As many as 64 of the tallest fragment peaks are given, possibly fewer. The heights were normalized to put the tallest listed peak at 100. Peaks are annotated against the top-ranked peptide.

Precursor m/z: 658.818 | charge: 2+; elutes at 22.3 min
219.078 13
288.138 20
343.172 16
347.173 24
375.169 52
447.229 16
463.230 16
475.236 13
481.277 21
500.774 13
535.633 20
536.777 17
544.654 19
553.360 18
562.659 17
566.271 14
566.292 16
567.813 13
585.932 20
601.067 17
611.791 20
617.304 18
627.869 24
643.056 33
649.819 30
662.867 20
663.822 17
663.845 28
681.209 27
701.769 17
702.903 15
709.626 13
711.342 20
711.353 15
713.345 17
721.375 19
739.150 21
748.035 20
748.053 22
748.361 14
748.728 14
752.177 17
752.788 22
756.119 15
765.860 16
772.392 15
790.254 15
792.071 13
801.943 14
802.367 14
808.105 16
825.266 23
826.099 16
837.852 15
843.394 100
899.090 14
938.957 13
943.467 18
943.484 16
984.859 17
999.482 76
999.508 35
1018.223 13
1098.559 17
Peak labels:
y5 566.292
y7 +YN 843.394
y9 +GV 999.482
y10 +V 1098.559
b2 +SM 219.078
b4 +VG 375.169
y8-NH3(2+) 463.230
a4 347.173
p-H2O(2+) 649.819
internal MVG 288.138
Plausible peptides:
- SMVGVYNGKTFN 0.90
Molecular formula: C58H89N15O18S
Calculated mass: 1315.6231 Da
Explained intensity: 27%

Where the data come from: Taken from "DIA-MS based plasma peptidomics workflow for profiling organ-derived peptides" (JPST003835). The sample under study is from Mus musculus. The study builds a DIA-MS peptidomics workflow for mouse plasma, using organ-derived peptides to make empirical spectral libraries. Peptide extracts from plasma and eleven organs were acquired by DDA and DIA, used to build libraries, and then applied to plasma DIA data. Recorded for this sample: material: liver; extract: endogenous peptide extract. Digestion protocol: none (no protease). Which instrument? timsTOF HT.